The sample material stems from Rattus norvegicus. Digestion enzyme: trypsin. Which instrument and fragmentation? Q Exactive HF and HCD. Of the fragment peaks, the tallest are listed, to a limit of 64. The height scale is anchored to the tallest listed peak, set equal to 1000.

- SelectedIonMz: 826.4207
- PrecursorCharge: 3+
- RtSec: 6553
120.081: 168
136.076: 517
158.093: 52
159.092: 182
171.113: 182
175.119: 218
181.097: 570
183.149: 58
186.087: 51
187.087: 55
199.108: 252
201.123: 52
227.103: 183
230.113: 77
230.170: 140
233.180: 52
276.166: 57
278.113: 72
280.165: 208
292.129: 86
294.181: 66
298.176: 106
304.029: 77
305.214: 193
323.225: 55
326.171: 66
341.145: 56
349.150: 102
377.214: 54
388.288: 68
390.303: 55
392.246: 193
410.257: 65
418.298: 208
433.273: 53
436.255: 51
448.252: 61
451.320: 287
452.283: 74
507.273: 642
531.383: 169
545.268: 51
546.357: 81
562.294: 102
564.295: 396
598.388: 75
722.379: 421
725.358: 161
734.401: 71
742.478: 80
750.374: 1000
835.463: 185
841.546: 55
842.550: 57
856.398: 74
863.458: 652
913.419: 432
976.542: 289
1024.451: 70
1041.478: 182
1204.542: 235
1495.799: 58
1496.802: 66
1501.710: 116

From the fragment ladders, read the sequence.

Converting the precursor at m/z 826.4207 (3+) to neutral mass gives 2476.240 Da.

y series, C-terminal end first, starting from the mass of water plus a proton (19.018):
y1 175.119: +156.101 = R
y2 276.166: +101.047 = T
y3 377.214: +101.048 = T
y4 448.252: +71.038 = A
y5 562.294: +114.042 = N
y6 725.358: +163.064 = Y
y7 856.398: +131.040 = M
y8 913.419: +57.021 = G
y9 1041.478: +128.059 = Q
y10 1204.542: +163.064 = Y
y(n) 1501.710: +297.168 = a gap of unknown composition
MH+ minus the last y ion: 975.54 = a gap of unknown composition

b series | from N-terminus | start H+ (1.007):
b1 392.246: +391.239 = S with the terminal +304.21
b2 507.273: +115.027 = a mass that would fit D
b3 564.295: +57.022 = G
b4 750.374: +186.079 = W
b5 863.458: +113.084 = L/I
b6 976.542: +113.084 = L/I

Sequence with mass gaps: [TMTpro]-S<115.027>GWLL<297.168>YQGMYNATTR. Read L as L or I.

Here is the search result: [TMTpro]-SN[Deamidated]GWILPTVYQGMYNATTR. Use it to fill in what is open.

115.027: N[Deamidated], 115.027 by calculation
297.168: PTV, 297.169 by calculation
The whole peptide comes to 2476.238 Da, against 2476.240 measured.

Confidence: confident
Labelled peaks: 136.076 -> imm(Y), 158.093 -> y1-NH3, 159.092 -> imm(W), 171.113 -> int(PT-CO), 175.119 -> y1, 181.097 -> int(PT-H2O), 186.087 -> int(QG), 199.108 -> int(PT), 201.123 -> int(TV), 276.166 -> y2, 278.113 -> int(YN), 280.165 -> int(PTV-H2O), 292.129 -> int(YQ), 298.176 -> int(PTV), 305.214 -> whole tag, 349.150 -> int(YQG), 377.214 -> y3, 392.246 -> b1, 448.252 -> y4, 507.273 -> b2, 545.268 -> y5-NH3, 562.294 -> y5, 564.295 -> b3, 722.379 -> a4, 725.358 -> y6, 750.374 -> b4, 835.463 -> a5, 856.398 -> y7, 863.458 -> b5, 913.419 -> y8, 976.542 -> b6, 1024.451 -> y9-NH3, 1041.478 -> y9, 1204.542 -> y10, 1501.710 -> y13